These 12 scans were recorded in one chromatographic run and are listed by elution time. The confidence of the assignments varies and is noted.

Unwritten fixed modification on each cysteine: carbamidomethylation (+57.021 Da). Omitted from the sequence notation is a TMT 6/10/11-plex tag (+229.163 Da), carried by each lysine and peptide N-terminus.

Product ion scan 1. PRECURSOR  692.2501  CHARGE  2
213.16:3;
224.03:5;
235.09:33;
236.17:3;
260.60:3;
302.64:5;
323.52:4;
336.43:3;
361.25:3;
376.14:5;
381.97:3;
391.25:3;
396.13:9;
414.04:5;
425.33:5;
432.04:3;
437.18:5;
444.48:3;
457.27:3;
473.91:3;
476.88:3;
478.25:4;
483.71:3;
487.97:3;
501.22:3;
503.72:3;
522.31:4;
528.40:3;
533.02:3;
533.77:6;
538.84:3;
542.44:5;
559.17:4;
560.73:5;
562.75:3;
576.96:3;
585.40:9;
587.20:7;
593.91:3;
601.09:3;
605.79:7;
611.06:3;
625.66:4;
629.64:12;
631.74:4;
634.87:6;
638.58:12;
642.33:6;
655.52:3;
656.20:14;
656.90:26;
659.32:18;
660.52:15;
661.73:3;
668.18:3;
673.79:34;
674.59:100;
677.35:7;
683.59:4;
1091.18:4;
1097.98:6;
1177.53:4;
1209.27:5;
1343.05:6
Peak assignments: none
Sequence: not identified
Precursor neutral mass: 1382.486 Da

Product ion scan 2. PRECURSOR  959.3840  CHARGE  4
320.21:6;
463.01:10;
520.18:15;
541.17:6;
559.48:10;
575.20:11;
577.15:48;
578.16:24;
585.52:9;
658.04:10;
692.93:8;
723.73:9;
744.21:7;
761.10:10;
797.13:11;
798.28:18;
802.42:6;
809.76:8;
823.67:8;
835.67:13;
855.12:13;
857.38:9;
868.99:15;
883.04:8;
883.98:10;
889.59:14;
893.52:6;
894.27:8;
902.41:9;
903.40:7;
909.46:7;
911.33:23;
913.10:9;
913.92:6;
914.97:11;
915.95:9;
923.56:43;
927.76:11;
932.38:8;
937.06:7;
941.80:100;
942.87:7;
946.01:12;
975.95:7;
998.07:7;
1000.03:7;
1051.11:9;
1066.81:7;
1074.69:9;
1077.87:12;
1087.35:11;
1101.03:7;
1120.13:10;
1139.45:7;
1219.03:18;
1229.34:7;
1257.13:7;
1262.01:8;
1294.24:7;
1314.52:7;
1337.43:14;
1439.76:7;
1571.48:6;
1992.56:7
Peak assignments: none
Sequence: unassigned
Precursor neutral mass: 3833.507 Da

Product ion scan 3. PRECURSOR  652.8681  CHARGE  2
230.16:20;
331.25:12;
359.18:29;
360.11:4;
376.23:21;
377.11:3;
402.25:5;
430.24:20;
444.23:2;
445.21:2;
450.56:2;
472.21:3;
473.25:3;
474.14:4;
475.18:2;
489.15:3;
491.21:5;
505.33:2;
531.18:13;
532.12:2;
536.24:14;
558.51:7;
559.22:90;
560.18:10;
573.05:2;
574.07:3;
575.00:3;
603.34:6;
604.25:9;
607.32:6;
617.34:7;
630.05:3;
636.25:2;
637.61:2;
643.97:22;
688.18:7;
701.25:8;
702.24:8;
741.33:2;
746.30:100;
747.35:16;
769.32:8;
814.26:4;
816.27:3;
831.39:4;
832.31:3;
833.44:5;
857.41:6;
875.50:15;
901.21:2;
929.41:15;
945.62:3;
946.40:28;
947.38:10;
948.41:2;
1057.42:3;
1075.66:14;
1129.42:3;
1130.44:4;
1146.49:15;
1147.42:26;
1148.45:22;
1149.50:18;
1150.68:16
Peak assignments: 376.23 [y(1) +K]; 491.21 [y(2) +D]; 489.15 [b(2) +QM]; 701.25 [b(4) +DP]; 814.26 [b(5) +L]; 929.41 [b(6) +D]; 359.18 [y(1)-NH3]; 473.25 [y(2)-H2O]; 472.21 [b(2)-NH3]; 604.25 [b(3) or y(3)]; 643.97 [prec-H2O 2+]; 360.11 [y(1)-NH3 isotope]; 377.11 [y(1) isotope]
Sequence: QMDPLDK
Chance of being right: 60%
Other possibilities: EAEPLCK (prob. 10%); other (prob. 30%)
Precursor neutral mass: 1303.722 Da

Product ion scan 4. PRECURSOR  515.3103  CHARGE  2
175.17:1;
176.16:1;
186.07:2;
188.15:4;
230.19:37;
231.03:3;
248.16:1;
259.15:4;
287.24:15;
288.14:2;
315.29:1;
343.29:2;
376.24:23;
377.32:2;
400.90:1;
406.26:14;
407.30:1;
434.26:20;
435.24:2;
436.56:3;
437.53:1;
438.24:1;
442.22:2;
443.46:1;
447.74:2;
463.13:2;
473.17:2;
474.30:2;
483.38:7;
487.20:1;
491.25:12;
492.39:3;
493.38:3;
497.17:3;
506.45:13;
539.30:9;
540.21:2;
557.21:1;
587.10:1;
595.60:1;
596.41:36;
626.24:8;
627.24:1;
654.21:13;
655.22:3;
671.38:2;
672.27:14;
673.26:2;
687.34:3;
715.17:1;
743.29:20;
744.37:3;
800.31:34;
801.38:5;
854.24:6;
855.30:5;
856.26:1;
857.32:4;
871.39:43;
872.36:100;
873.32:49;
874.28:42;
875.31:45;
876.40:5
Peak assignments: 473.17 [y(5)]; 743.29 [y(8) +RGG]; 287.24 [b(1) +G]; 483.38 [b(3)-NH3]; 539.30 [b(4)-H2O]; 654.21 [b(6)-NH3]; 259.15 [a(1)]; 506.45 [prec-H2O 2+]; 655.22 [b(6)-NH3 isotope]; 744.37 [y(8) isotope]
Sequence: GRGGGGAIR
Chance of being right: 65%
Other possibilities: other (prob. 35%)
Precursor neutral mass: 1028.606 Da

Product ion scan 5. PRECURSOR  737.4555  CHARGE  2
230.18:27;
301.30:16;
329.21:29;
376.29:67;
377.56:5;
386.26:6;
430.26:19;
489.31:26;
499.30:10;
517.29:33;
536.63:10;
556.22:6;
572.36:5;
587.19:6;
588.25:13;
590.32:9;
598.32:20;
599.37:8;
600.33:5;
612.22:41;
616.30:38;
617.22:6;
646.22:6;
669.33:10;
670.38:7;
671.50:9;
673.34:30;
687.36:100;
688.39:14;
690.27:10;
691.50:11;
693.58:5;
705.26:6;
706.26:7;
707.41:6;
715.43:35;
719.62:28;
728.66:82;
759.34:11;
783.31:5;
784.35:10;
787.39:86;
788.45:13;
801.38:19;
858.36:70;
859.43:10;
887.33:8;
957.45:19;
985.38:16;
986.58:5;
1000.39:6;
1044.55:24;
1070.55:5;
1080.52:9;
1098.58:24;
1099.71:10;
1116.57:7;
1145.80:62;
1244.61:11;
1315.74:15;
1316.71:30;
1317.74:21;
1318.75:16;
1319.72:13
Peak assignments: none
Sequence: unassigned
Precursor neutral mass: 1472.896 Da

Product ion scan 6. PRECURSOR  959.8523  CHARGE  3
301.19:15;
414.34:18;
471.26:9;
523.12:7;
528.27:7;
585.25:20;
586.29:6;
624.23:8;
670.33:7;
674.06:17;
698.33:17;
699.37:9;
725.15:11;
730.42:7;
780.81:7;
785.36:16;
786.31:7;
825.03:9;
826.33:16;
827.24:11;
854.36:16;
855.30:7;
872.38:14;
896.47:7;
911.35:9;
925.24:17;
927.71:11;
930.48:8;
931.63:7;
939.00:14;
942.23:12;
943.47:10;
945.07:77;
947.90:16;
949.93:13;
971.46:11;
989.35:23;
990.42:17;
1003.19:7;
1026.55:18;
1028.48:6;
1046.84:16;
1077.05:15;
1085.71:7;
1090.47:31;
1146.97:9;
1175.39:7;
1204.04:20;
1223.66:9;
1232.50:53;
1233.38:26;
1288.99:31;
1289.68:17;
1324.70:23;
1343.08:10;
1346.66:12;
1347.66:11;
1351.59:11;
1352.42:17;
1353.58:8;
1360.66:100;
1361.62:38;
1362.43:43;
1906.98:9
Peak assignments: none
Sequence: no peptide assigned
Precursor neutral mass: 2876.535 Da

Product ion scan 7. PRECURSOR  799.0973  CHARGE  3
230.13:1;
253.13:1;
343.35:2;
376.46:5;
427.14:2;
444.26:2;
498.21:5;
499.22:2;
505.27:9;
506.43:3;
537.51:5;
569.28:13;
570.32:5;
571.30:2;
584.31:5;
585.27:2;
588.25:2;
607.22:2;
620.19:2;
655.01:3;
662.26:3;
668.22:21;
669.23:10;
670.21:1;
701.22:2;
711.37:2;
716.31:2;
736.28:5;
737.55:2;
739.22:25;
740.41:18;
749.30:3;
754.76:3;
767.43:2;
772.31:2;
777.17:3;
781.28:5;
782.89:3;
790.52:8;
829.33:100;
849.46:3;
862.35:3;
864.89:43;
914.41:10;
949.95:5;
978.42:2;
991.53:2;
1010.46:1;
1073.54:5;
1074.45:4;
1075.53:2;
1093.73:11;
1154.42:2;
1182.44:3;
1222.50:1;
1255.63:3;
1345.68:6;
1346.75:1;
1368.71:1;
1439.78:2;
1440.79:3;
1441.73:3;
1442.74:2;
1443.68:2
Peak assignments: none
Sequence: not identified
Precursor neutral mass: 2394.270 Da

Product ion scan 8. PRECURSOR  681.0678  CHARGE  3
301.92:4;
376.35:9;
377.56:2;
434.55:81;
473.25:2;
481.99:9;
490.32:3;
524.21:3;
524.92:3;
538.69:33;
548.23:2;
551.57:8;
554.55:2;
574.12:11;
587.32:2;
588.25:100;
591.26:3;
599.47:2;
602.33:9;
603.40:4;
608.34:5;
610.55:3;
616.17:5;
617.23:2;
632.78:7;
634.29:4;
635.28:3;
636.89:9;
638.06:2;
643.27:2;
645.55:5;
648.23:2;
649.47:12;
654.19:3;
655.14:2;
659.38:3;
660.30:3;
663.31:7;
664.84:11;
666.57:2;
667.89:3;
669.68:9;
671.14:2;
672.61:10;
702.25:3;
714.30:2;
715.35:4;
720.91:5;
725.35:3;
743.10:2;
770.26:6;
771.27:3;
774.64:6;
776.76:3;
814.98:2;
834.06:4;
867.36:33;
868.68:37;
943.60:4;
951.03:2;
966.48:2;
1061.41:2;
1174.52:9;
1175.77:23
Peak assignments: 376.35 [y(1) +K]; 602.33 [y(3) +PE]; 770.26 [y(5) +PA]; 867.36 [y(6) +P]; 434.55 [y(6) 2+]; 966.48 [y(7) +V]; 643.27 [b(3) +YLH]; 481.99 [b(6) 2+ +VGY]; 538.69 [b(7) 2+ +I]; 1174.52 [b(8) +V]; 588.25 [b(8) 2+]; 603.40 [y(3) isotope]; 771.27 [y(5) isotope]
Sequence: YLHVGYIVPPAPEK
Chance of being right: 75%
Other possibilities: other (prob. 25%)
Precursor neutral mass: 2040.182 Da

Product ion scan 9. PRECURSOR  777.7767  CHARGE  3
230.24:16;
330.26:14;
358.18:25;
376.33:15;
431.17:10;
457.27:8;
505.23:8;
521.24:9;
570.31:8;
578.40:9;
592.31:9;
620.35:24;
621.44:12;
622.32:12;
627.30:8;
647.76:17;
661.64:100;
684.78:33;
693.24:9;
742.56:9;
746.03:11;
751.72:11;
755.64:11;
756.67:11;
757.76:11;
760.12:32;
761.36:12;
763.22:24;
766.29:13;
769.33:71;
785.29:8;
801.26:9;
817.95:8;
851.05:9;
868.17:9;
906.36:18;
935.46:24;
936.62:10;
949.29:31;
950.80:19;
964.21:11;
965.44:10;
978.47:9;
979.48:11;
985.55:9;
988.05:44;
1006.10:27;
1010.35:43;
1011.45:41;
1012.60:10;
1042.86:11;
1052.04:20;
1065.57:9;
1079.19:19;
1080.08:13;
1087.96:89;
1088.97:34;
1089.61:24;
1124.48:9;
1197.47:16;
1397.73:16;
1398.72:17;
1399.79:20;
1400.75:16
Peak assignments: 1010.35 [y(8)]; 684.78 [y(9) 2+ +K]; 769.33 [y(11) 2+ +GL]; 906.36 [y(14) 2+ +TAT]; 988.05 [y(15) 2+ +Y]; 358.18 [b(1) +Q]; 521.24 [b(2) +Y]; 693.24 [b(4) +TA]; 661.64 [b(8) 2+]; 817.95 [b(11) 2+ +PES]; 949.29 [b(13) 2+ +VY]; 1079.19 [b(15) 2+ +LF]; 330.26 [a(1)]
Sequence: QYTATGLKPESVYLFR
Chance of being right: 95%
Other possibilities: -
Molecular formula: C103[13C]8H173N23[15N]2O29 | Taxon: Homo sapiens | Precursor neutral mass: 2330.308 Da

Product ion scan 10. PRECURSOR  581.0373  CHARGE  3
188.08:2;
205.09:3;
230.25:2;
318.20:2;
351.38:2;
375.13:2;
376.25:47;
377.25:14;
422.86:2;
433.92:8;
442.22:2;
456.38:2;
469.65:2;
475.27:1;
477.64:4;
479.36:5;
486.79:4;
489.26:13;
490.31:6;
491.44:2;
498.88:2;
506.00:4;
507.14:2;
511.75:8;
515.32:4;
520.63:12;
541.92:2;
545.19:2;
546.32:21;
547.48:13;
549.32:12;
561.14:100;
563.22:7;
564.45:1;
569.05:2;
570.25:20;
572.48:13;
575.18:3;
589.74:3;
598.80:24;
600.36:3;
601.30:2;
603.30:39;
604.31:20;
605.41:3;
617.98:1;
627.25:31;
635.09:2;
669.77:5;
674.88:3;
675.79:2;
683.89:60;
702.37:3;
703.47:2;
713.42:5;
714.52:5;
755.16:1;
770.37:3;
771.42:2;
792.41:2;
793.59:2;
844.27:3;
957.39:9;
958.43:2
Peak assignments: none
Sequence: unknown
Precursor neutral mass: 1740.090 Da

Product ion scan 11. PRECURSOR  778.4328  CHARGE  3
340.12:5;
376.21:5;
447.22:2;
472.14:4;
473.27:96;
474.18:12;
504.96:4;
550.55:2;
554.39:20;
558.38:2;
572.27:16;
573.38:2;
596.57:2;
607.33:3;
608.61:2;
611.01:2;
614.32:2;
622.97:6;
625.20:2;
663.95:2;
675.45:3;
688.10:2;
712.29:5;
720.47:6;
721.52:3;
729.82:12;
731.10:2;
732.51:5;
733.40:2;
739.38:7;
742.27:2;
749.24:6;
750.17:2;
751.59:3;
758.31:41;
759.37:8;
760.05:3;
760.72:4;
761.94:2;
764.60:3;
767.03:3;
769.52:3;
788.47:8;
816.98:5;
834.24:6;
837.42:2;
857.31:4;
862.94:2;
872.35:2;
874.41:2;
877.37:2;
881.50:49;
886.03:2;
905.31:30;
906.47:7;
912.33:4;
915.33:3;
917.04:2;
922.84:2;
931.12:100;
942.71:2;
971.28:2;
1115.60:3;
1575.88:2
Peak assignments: 376.21 [y(1) +K]; 473.27 [y(2) +P]; 572.27 [y(3) +V]; 758.31 [y(4) +W]; 857.31 [y(5) +V]; 607.33 [b(3) +YDV]; 720.47 [b(4) +L]; 834.24 [b(5) +N]; 905.31 [b(6) +A]; 1115.60 [b(8) +PL]; 622.97 [b(9) 2+ +E]; 788.47 [b(12) 2+ +MTV]; 881.50 [b(13) 2+ +W]; 931.12 [b(14) 2+ +V]; 554.39 [y(3)-H2O]; 729.82 [b(11)-H2O 2+]; 877.37 [a(6)]; 474.18 [y(2) isotope]; 573.38 [y(3) isotope]; 721.52 [b(4) isotope]; 759.37 [y(4) isotope]; 906.47 [b(6) isotope]
Sequence: YDVLNAPLEMTVWVPK
Chance of being right: 90%
Other possibilities: -
Molecular formula: C104[13C]8H175N21[15N]2O28S | Taxon: Homo sapiens | Precursor neutral mass: 2332.277 Da

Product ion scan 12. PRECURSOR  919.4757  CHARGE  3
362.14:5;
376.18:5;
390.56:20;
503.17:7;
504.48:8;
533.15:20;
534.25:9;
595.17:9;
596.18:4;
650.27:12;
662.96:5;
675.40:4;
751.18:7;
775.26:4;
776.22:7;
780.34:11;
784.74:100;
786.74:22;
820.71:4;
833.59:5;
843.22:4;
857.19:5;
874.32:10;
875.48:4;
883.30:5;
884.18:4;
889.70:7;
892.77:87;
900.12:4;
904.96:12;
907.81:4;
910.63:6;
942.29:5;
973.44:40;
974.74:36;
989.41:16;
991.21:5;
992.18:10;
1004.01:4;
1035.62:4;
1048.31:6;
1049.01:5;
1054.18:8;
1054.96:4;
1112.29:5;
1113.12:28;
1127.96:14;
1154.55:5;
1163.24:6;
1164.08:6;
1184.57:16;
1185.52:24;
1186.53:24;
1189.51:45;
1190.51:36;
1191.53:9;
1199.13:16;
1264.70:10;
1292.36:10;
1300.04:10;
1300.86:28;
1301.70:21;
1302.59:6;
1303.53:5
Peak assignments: none
Sequence: unassigned
Precursor neutral mass: 2755.405 Da

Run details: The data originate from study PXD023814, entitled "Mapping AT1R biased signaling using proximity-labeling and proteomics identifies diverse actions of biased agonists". Biological source: Homo sapiens. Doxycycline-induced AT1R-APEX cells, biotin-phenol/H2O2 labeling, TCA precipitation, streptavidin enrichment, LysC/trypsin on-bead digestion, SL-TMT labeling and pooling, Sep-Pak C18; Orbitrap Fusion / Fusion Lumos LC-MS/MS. Proteins were cut into peptides with trypsin. The peptide ions were fragmented by CID. The fragment scans are low resolution (about ±0.5 m/z).